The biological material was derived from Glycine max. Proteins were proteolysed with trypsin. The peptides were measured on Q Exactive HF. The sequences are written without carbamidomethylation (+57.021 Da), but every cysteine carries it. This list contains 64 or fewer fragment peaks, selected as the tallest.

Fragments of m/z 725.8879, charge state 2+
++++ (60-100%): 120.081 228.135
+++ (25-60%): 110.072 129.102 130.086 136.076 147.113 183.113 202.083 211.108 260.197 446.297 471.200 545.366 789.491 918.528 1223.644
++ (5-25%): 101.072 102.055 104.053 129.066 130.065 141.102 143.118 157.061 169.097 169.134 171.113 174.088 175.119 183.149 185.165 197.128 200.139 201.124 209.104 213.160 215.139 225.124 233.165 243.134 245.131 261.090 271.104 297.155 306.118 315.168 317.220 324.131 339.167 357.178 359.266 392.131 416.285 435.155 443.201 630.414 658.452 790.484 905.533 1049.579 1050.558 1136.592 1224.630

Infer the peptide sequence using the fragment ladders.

Precursor m/z 725.8879 at 2+ works out to 1449.761 Da neutral mass.

y ladder from the C-terminus, baseline water + proton = 19.018:
y1 147.113: +128.095 = K
y2 260.197: +113.084 = L/I
y3 359.266: +99.069 = V
y4 446.297: +87.031 = S
y5 545.366: +99.069 = V
y6 658.452: +113.086 = L/I
y7 789.491: +131.039 = M
y8 918.528: +129.037 = E
y9 1049.579: +131.051 = M
y11 1223.644: +174.065 = perhaps S + S
Gap between the last y ion and the whole peptide (MH+): 227.12 = perhaps A + R, or L/I + N, or Q + V (order unknown)

b ions read from the N-terminal end; the starting point is a proton (1.007):
b2 228.135: +227.128 = perhaps A + R, or L/I + N, or Q + V (order unknown)
b3 315.168: +87.033 = S

Joining the ladders at b 315.168 and y 1049.579: 87.03 = S

The steps fix {227.128}SSMEMLVSVLK, where a mass stands for residues that they leave open. L stands for leucine or isoleucine, which have the same mass.

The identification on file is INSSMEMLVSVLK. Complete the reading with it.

IN weighs 227.127, for the gap of 227.128.
Whole peptide: calculated 1449.757 Da, measured 1449.761.

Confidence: very high
Assigned peaks: 102.055 [imm E] | 104.053 [imm M] | 129.102 [y1-H2O] | 130.086 [y1-NH3] | 147.113 [y1] | 200.139 [a2] | 211.108 [b2-NH3] | 228.135 [b2] | 260.197 [y2] | 297.155 [b3-H2O] | 315.168 [b3] | 359.266 [y3] | 392.131 [internal MEM] | 435.155 [internal SSME] | 446.297 [y4] | 545.366 [y5] | 658.452 [y6] | 789.491 [y7] | 918.528 [y8] | 1049.579 [y9] | 1223.644 [y11]